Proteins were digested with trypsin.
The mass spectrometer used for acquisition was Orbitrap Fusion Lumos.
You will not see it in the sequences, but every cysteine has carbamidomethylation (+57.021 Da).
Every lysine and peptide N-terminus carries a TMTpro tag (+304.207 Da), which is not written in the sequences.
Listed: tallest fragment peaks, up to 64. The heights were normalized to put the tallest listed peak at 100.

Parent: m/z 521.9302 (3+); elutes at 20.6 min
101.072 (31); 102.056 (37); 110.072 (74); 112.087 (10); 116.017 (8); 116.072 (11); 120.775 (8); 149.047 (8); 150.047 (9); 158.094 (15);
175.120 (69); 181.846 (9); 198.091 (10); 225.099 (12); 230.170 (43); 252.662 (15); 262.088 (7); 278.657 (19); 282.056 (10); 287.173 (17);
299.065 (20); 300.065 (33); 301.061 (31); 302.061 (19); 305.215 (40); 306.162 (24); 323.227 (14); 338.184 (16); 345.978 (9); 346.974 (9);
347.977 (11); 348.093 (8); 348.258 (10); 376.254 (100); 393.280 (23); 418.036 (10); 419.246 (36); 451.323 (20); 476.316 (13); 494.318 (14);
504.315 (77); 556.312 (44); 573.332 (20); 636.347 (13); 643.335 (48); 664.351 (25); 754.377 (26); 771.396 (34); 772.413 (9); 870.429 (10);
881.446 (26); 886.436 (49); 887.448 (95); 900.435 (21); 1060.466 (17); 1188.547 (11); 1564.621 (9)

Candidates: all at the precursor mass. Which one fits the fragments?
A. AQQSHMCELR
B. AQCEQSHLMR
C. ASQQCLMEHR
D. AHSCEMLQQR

The answer is B.

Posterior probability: 99%
Fragment annotation:
b1 376.254
b2 504.315
Imm-H 110.072
y1 175.120
y5 643.335
y4 556.312
whole tag 305.215
Imm-E 102.056
y3 419.246
y6 771.396
Imm-Q 101.072
y6-17 754.377
b3 664.351
y2 306.162
y7 900.435
y4^2+ 278.657
y8 1060.466
int(SHL) 338.184
y1-17 158.094
a3 636.347
a2 476.316
int(SH) 225.099
y9 1188.547
a1 348.258
Imm-R-17 112.087